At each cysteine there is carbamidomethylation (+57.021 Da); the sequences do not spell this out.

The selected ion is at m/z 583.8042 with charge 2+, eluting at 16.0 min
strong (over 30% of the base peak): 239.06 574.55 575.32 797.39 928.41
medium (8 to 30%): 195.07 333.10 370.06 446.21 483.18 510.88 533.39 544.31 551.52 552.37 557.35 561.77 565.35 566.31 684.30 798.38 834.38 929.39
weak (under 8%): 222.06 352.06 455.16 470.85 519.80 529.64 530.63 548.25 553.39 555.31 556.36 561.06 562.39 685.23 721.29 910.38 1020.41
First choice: THMITHIGEK (confidence 99%)
Chemical formula: C50H83N15O15S; Theoretical neutral mass: 1165.5914 Da; Mass error: +2.1 ppm; Share of listed intensity explained: 75%; Backbone bonds with an ion: 7 of 9; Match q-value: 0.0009
Matched peaks:
333.10: y3
446.21: y4
684.30: y6
797.39: y7
928.41: y8
533.39: y9(2+)
239.06: b2
370.06: b3
483.18: b4
721.29: b6
834.38: b7
1020.41: b9
510.88: b9(2+)
565.35: y5-H2O
910.38: y8-H2O
222.06: b2-NH3
352.06: b3-H2O
455.16: a4
566.31: b5-H2O or y5-NH3
574.55: precursor-H2O(2+)
685.23: y6 13C
798.38: y7 13C
929.39: y8 13C

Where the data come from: MS instrument: Orbitrap Fusion ETD | fragmentation: CID. Low-resolution MS/MS; allow 0.5 m/z on fragment masses. Source: synthetic peptides.